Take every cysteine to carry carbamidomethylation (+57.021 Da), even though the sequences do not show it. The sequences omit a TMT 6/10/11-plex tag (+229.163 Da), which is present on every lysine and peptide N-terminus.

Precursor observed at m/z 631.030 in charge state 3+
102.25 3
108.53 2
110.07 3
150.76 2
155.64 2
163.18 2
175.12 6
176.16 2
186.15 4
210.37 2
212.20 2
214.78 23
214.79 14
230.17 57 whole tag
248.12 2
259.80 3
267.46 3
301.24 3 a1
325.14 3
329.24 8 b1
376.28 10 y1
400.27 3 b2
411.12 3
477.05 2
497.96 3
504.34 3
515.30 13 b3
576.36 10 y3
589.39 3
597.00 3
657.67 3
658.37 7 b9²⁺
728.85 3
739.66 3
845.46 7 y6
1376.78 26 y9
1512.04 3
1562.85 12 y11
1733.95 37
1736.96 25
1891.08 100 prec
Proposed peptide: VADSSKGPDEAK
Probability: 0.99
Mods: only the fixed ones
Calculated mass: 1890.0667 Da
Backbone bonds with an ion: 6 of 11
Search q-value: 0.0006
From protein: Heterogeneous nuclear ribonucleoprotein Q (SYNCRIP, O60506)
Precursor neutral mass: 1890.068 Da
Residues whose order the peaks leave open: S4-K6, G7-D9, E10-A11

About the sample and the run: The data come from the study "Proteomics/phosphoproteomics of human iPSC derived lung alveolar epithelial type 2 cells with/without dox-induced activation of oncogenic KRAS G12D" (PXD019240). The specimen is from Homo sapiens. Recorded for this sample: strain: iPSC line with NKX2-1 GFP and SFTPC tdTomato reporters; material: iPSC-derived alveolar epithelial type 2 cells; genotype: doxycycline-inducible KRAS G12D in AAVS1; extract: whole proteome; tmt mix: doxycycline vs vehicle. Enzymatic digestion was performed using trypsin. The peptides were measured on Q Exactive HF-X. Fragment m/z values are singly charged equivalents where a charge could be assigned, and as recorded otherwise.